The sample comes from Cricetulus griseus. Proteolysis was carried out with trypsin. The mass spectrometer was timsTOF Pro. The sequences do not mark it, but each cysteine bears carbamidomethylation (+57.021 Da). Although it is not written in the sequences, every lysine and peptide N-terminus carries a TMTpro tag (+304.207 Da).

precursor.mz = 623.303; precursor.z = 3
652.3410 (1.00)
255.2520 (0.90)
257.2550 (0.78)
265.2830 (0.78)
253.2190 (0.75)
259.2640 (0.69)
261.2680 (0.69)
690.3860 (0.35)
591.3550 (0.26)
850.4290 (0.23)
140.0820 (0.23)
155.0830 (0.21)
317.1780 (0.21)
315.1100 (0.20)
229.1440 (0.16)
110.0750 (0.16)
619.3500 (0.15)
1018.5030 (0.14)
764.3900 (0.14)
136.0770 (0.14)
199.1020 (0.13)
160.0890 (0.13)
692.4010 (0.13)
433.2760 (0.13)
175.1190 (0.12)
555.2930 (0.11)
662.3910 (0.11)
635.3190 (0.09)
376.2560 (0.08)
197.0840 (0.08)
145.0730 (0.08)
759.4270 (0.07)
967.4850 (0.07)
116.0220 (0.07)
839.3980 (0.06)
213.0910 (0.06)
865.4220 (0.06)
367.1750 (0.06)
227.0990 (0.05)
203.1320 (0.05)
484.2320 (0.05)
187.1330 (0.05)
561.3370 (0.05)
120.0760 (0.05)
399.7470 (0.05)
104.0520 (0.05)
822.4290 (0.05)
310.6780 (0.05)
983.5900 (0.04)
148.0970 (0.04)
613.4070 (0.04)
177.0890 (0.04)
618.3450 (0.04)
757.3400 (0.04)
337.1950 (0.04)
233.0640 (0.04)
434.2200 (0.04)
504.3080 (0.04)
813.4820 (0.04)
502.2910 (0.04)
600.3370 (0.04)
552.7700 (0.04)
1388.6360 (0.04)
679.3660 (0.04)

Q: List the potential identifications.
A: AGWACPGPDPGPEPR
Certainty: 0.90
Other candidates: nothing close

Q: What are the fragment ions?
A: 652.3410 y6, 690.3860 b4, 591.3550 a3, 850.4290 b5, 619.3500 b3, 1018.5030 y10, 433.2760 b2, 175.1190 y1, 555.2930 y5, 635.3190 y6-NH3, 376.2560 b1, 822.4290 a5

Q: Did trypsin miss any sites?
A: None were missed.